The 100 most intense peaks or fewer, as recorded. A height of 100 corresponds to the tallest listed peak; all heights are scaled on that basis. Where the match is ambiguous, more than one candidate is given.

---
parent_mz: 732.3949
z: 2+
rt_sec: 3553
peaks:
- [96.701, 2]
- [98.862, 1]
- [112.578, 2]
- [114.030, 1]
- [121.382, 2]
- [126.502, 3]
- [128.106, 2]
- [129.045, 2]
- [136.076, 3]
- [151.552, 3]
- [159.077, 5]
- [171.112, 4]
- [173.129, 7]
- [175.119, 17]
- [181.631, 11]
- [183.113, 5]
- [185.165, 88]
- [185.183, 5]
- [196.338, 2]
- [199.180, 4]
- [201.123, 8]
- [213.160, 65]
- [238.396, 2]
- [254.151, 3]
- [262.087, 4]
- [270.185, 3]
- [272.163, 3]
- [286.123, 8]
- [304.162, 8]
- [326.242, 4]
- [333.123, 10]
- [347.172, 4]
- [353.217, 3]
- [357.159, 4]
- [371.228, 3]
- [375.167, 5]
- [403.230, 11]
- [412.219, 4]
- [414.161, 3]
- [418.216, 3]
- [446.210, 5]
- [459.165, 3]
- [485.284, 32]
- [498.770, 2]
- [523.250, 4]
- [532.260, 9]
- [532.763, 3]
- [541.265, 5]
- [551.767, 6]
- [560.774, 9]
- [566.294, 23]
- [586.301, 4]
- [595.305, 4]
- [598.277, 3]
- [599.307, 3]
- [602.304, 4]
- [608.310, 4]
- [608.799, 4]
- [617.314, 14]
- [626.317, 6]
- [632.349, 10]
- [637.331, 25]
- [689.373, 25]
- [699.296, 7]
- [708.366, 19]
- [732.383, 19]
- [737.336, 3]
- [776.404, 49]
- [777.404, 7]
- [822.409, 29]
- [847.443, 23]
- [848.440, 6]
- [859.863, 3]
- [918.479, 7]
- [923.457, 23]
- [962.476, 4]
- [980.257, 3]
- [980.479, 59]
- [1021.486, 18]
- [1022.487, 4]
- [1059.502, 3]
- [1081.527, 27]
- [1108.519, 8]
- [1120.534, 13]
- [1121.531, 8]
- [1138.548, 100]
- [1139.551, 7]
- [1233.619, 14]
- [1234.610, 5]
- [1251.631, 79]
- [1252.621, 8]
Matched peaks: 136.076 imm. Y, 159.077 internal GT, 171.112 internal LG, 175.119 y1, 185.165 a2, 213.160 b2, 304.162 y2, 326.242 b3, 403.230 y3, 532.260 y10-H2O++, 532.763 y10-H2O++ M+1, 541.265 y10++, 560.774 y11-H2O++, 566.294 y4, 617.314 y12-H2O++, 626.317 y12++, 637.331 y5, 708.366 y6, 822.409 y7, 923.457 y8, 962.476 y9-H2O, 980.479 y9, 1081.527 y10, 1120.534 y11-H2O, 1121.531 y11-H2O M+1, 1138.548 y11, 1139.551 y11 M+1, 1233.619 y12-H2O, 1251.631 y12
Best candidate: VILGTGTNAAYVER
P(correct): 99%
Next best: none
Modifications: none
Chemical formula: C64H106N18O21
Theoretical neutral mass: 1462.7780 Da
Intensity explained: 63%
Bonds covered: 12 of 13
Specificity: one end was not made by the enzyme
Stretches of unproven order: V1-I2

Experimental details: Species: Arabidopsis thaliana. Sample conditions: genotype: DCS1 overexpression (YFP tag); treatment: immunoprecipitation bait DCS1 (YFP tag). Digested with trypsin. Fragmentation was carried out by HCD, with Orbitrap Fusion as the instrument.